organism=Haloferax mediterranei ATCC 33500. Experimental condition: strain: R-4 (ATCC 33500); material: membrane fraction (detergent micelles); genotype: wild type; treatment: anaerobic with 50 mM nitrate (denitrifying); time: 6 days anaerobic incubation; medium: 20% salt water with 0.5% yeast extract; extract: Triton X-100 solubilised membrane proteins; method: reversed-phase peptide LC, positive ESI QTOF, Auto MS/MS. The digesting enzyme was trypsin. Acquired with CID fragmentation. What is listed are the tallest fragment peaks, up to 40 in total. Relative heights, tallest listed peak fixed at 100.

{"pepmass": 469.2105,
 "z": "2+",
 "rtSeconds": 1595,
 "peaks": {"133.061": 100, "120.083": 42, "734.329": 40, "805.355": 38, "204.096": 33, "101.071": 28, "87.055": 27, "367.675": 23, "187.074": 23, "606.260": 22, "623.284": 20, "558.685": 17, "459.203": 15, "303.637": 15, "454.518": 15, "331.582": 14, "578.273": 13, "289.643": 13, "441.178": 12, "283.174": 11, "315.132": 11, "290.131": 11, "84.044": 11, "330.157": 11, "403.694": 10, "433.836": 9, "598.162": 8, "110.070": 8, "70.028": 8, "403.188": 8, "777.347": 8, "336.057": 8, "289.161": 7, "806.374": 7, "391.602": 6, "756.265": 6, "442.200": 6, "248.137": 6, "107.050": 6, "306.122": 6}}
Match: HGYTFQAN, 85%
PTMs: none; Elemental formula: C42H56N12O13; Theoretical neutral mass: 936.4090 Da; Precursor error: -2.7 ppm; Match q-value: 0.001; Protein match: Extracellular solute-binding protein (rbsB-2, I3R826); Taxon: Haloferax mediterranei; Measured neutral mass: 936.406 Da; Peptide ends: one end was not made by the enzyme; Residues whose order the peaks leave open: H1-T4
Explained peaks: 133.06 [y1]; 120.08 [imm. F]; 734.33 [b6]; 805.36 [b7]; 204.10 [y2]; 101.07 [imm. Q]; 87.06 [imm. N]; 187.07 [y2-17]; 606.26 [b5]; 459.20 [b4]; 303.64 [b5(2+)]; 578.27 [a5]; 315.13 [y3-17]; 84.04 [imm. Q-17]; 330.16 [a3]; 110.07 [imm. H]; 403.19 [b7(2+)]